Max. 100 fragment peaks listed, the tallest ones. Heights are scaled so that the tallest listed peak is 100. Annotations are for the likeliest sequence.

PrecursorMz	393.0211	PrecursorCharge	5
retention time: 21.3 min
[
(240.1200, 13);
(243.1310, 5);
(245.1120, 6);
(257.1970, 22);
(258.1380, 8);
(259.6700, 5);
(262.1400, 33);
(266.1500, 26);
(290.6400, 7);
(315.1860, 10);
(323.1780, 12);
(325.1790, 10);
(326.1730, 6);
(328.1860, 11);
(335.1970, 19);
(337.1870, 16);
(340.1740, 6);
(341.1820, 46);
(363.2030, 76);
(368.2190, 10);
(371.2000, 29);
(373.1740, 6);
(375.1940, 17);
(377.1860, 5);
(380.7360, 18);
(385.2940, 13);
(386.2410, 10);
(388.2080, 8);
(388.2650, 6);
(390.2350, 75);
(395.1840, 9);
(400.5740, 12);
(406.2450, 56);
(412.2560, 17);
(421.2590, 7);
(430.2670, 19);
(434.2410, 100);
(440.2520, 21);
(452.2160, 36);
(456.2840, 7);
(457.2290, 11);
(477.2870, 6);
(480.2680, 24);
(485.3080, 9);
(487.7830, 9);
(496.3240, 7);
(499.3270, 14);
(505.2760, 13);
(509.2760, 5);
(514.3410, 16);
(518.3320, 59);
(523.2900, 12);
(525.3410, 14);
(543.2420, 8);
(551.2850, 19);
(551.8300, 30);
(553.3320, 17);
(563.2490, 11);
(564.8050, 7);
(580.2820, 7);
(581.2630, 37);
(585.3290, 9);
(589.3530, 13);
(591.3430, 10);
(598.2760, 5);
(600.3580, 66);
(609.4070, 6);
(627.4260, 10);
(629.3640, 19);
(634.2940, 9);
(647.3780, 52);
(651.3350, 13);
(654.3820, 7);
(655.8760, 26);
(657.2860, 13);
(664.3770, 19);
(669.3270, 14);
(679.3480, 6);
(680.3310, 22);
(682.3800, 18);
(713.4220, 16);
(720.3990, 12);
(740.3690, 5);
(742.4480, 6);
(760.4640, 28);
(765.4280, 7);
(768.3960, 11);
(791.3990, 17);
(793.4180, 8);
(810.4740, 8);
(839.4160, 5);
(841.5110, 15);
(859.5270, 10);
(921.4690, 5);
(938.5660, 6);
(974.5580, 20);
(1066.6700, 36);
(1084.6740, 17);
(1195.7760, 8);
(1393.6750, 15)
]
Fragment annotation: 262.14 -> y2 +KD, 390.24 -> y3 +K, 518.33 -> y4 +K, 259.67 -> y4(2+), 647.38 -> y5 +E, 760.46 -> y6 +L, 380.74 -> y6(2+), 859.53 -> y7 +V, 430.27 -> y7(2+), 974.56 -> y8 +D, 487.78 -> y8(2+), 551.83 -> y9(2+) +K, 368.22 -> y9(3+), 600.36 -> y10(2+) +P, 400.57 -> y10(3+), 266.15 -> b3 +PPA, 363.20 -> b4 +P, 434.24 -> b5 +A, 505.28 -> b6 +A, 245.11 -> y2-NH3, 629.36 -> y5-H2O, 315.19 -> y5-H2O(2+), 742.45 -> y6-H2O, 841.51 -> y7-H2O, 421.26 -> y7-H2O(2+), 591.34 -> y10-H2O(2+), 655.88 -> y11-H2O(2+), 720.40 -> y12-NH3(2+), 406.25 -> a5, 477.29 -> a6, 243.13 -> int LE, 257.20 -> int KK, 328.19 -> int DVL, 337.19 -> int PAPA, 341.18 -> int PKD, 385.29 -> int KKK, 386.24 -> int EKK, 440.25 -> int PKDV, 456.28 -> int KDVL, 457.23 -> int DVLE, 499.33 -> int LEKK, 514.34 -> int EKKK, 553.33 -> int PKDVL, 682.38 -> int PKDVLE
Candidates:
* PPAPAAQEPKDVLEKKKD | almost certain
Bonds covered: 13 of 17
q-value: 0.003
Observed mass: 1960.069 Da

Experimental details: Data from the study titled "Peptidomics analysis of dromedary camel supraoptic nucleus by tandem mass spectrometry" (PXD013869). The material is from Camelus dromedarius. Experimental condition: run type: fraction series; material: supraoptic nucleus; setting: summer; extract: aqueous 2,5-dihydroxybenzoic acid extract, C18 HPLC fraction. The peptides were not produced by a protease digestion step. Measured on impact HD.